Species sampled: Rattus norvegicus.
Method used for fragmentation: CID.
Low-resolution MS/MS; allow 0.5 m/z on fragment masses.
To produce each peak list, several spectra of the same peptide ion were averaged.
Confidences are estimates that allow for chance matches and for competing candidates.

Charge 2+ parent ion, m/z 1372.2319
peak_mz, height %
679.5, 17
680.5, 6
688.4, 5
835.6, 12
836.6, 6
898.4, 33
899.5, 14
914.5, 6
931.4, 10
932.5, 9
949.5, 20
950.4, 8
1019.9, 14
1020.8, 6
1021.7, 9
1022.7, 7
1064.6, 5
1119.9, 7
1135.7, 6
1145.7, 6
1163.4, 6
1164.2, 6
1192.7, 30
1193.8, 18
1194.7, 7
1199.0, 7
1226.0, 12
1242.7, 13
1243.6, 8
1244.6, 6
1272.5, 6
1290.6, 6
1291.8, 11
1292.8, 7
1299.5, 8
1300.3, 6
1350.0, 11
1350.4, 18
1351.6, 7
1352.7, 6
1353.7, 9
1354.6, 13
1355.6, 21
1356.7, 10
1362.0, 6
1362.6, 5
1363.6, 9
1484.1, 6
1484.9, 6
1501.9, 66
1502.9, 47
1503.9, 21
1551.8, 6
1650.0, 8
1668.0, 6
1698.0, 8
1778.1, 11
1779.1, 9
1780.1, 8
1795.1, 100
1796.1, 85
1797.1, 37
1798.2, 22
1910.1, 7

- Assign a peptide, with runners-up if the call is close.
  SLFASAENEPPVPLVGNWRPPQPIK (99%)

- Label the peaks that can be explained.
  679.5 y6 | 680.5 y6 isotope | 688.4 b7-H2O | 835.6 y7 | 836.6 y7 isotope | 898.4 y16++ | 931.4 b9-H2O | 949.5 b9 | 950.4 b9 isotope | 1019.9 y18++ | 1021.7 y8 | 1022.7 y8 isotope | 1119.9 y20++ | 1135.7 y9 | 1163.4 y21++ | 1192.7 y10 | 1193.8 y10 isotope | 1242.7 b12 | 1243.6 b12 isotope | 1291.8 y11 | 1292.8 y11 isotope | 1363.6 precursor-H2O++ | 1484.9 y13-NH3 | 1501.9 y13 | 1502.9 y13 isotope | 1551.8 b15 | 1698.0 y15 | 1778.1 y16-NH3 | 1779.1 y16-NH3 isotope | 1795.1 y16 | 1796.1 y16 isotope

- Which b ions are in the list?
  b9, b12 and b15.

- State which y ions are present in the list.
  y6, y7, y8, y9, y10, y11, y13, y15, y16, y18, y20 and y21.